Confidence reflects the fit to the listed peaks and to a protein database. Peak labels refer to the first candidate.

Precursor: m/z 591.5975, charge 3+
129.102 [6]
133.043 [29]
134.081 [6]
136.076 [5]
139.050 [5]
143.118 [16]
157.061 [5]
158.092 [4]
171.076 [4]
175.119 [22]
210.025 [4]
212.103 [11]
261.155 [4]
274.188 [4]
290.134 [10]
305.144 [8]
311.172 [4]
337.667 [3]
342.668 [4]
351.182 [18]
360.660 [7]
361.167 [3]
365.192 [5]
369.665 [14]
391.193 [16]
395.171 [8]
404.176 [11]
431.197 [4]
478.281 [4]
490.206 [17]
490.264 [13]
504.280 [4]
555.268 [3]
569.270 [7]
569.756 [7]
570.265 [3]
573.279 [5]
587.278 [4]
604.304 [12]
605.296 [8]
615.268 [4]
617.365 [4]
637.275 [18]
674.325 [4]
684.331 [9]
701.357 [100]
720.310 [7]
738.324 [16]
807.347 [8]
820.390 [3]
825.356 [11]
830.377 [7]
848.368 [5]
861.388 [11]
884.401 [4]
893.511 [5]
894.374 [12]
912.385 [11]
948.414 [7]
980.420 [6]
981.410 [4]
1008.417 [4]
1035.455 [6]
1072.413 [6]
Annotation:
- 133.043: imm C(cam)
- 158.092: y1-NH3
- 175.119: y1
- 212.103: int(PN)
- 311.172: int(PNV)
- 342.668: y6-NH3++
- 351.182: y6++
- 360.660: b5-H2O++
- 361.167: b2
- 369.665: b5++
- 391.193: y3
- 404.176: b6-H2O++
- 431.197: y7++
- 490.206: b3
- 490.264: y4
- 570.265: prec-CH4SO+++
- 573.279: b4-CH4SO
- 587.278: y5-NH3
- 604.304: y5
- 637.275: b4
- 674.325: b5-CH4SO
- 684.331: y6-NH3
- 701.357: y6
- 720.310: b5-H2O
- 738.324: b5
- 807.347: b6-H2O
- 825.356: b6
- 861.388: y7
- 894.374: b7-H2O
- 912.385: b7
- 948.414: y8
- 1008.417: b8-CH4SO
- 1035.455: y9
- 1072.413: b8
Proposed sequence: [+57.0215]-RM[+15.9949]EFTSSC[+57.0215]PNVSER 85%
PTMs: carbamidomethylation on the N-terminus, oxidation on M2 and carbamidomethylation on C8
Formula: C70H113N23O27S2
Monoisotopic mass: 1771.7618 Da
Precursor mass error: +5.0 ppm
Backbone bonds with an ion: 11 of 13
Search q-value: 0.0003
Source protein: Beta-crystallin A3 (CRYBA1, P05813)
Observed mass: 1771.771 Da
Order not fixed by the main ion series: R1-M2, S12-E13

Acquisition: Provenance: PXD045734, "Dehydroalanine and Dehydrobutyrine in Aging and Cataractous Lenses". The origin of the sample is Homo sapiens. Recorded for this sample: material: lens fiber cells; extract: urea-insoluble fraction; lens region: outer nucleus. The enzyme used for digestion was trypsin. Mass spectrometer: Q Exactive. Fragmentation method: HCD.